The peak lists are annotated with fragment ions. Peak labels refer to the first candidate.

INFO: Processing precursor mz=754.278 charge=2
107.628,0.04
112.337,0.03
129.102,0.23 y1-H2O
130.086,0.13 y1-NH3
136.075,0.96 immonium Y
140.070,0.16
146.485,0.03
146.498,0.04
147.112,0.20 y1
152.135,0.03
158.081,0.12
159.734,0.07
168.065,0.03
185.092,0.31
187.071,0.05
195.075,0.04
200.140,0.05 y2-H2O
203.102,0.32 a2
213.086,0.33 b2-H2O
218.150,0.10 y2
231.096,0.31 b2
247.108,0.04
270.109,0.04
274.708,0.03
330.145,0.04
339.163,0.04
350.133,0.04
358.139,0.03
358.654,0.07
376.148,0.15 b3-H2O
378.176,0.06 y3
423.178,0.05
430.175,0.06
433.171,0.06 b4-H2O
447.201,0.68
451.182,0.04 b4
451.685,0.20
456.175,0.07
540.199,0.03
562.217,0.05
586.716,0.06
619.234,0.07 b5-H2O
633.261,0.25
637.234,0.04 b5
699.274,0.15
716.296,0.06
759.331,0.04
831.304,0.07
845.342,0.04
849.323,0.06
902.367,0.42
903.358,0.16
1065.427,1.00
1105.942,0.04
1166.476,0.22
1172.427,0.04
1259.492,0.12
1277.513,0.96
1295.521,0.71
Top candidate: ETYGE[Carbamidomethyl]M[Oxidation]ADC[Carbamidomethyl]C[Carbamidomethyl]AK
P(correct): 0.65
Alternatives: ETYGEM[Oxidation]AD[Carbamidomethyl]C[Carbamidomethyl]C[Carbamidomethyl]AK 0.05; anything else 0.30
The site of the modification is ambiguous.
Measured neutral mass: 1506.541 Da

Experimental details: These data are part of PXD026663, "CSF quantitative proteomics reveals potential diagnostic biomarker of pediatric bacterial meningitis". Species of origin: Homo sapiens. Proteolysis was carried out with trypsin. Measurements were performed with Q Exactive as the instrument. Where isotope peaks gave a fragment's charge, it was converted to its singly charged m/z.